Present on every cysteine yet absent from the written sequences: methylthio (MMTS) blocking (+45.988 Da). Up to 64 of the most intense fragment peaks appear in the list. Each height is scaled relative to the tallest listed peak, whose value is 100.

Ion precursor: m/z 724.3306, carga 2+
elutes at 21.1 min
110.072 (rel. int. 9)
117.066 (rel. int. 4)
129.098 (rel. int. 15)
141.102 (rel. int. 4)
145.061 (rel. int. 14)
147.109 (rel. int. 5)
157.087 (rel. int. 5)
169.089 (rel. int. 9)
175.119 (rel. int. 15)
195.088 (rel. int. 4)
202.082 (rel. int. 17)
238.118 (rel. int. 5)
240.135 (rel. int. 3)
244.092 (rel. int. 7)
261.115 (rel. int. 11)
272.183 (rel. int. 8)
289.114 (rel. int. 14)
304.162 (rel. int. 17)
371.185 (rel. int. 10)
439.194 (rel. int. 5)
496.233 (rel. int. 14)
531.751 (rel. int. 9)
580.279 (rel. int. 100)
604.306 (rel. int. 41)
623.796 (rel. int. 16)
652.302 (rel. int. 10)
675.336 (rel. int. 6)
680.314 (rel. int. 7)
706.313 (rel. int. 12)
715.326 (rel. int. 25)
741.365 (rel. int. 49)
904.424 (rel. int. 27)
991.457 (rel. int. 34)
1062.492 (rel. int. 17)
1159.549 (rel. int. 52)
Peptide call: SGGSPASYHGSTSPR 0.99
Mods: none | Formula: C59H90N20O23 | Calculated mass: 1446.6488 Da | Error: -1.5 ppm | Share of listed intensity explained: 81% | Bond coverage: 9 of 14 | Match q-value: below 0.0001 | Observed mass: 1446.647 Da | Order taken from the database: S1-G2, G10-P14
Matched peaks:
m/z 110.072: imm(H)
m/z 117.066: a2
m/z 145.061: b2
m/z 175.119: y1
m/z 195.088: int HG
m/z 202.082: b3
m/z 289.114: b4
m/z 371.185: y7++
m/z 439.194: b6-H2O
m/z 496.233: y9++
m/z 531.751: y10++
m/z 580.279: y11++
m/z 604.306: y6
m/z 623.796: y12++
m/z 652.302: y13++
m/z 715.326: precursor-H2O++
m/z 741.365: y7
m/z 904.424: y8
m/z 991.457: y9
m/z 1062.492: y10
m/z 1159.549: y11

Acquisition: The sample material stems from Gallus gallus. Conditions of this sample: strain: specific-pathogen-free White Leghorn; material: spleen; time: 4 days post-infection. Peptides were generated by digestion with trypsin. Recorded on Q Exactive.